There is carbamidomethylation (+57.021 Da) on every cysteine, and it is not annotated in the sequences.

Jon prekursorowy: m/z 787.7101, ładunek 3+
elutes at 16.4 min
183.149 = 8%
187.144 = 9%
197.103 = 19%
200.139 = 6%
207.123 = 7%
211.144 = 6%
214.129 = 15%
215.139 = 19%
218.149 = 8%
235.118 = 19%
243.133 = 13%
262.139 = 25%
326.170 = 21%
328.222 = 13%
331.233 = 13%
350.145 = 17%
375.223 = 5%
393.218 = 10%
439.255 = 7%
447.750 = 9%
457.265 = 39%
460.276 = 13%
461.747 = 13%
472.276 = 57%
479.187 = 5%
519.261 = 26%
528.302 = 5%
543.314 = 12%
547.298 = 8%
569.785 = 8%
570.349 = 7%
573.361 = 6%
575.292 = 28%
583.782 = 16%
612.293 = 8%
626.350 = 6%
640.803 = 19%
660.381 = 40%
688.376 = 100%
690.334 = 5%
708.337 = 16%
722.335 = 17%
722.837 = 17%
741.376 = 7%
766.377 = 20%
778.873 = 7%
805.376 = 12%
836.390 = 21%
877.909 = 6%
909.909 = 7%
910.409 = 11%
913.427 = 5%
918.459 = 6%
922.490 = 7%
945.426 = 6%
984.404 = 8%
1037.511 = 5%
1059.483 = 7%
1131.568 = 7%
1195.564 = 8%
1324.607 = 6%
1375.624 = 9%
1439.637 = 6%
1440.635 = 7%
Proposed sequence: GRPTYIPHDEGGYLDM(+15.99)APLDK 0.99
Monoisotopic mass: 2360.1107 Da
Error: -0.9 ppm
Source protein: Glutamine synthetase (Cthe_0202, A3DBW4)
Position in protein: 144-164
Residues whose order the peaks leave open: G1-R2, P3-Y5, D20-K21
What each peak is: 262.139 [y2], 375.223 [y3], 472.276 [y4], 543.314 [y5], 805.376 [y7], 918.459 [y8], 1195.564 [y11], 1324.607 [y12], 1439.637 [y13], 214.129 [b2], 575.292 [b5], 688.376 [b6], 393.218 [b7 2+], 922.490 [b8], 461.747 [b8 2+], 1037.511 [b9], 519.261 [b9 2+], 583.782 [b10 2+], 612.293 [b11 2+], 640.803 [b12 2+], 722.335 [b13 2+], 778.873 [b14 2+], 836.390 [b15 2+], 909.909 [b16 2+], 945.426 [b17 2+], 626.350 [y6-CH4SO], 741.376 [y7-CH4SO], 1131.568 [y11-CH4SO], 197.103 [b2-NH3], 547.298 [a5], 660.381 [a6], 766.377 [p-CH4SO 3+], 183.149 [internal IP-CO], 207.123 [internal PH-CO], 211.144 [internal IP], 235.118 [internal PH], 326.170 [internal PLD], 350.145 [internal PHD], 479.187 [internal PHDE], 722.837 [b13 2+ 13C], 910.409 [b16 2+ 13C], 1440.635 [y13 13C]

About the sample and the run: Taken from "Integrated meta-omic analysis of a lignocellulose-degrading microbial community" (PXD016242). Experimental condition: organism: SEM1b microbial consortium (Ruminiclostridium thermocellum, Coprothermobacter proteolyticus, Methanothermobacter thermautotrophicus and others); material: cells from culture; medium: spruce cellulose medium; time: 18 h. The peptides result from digestion with trypsin. Measured on Q Exactive (HCD).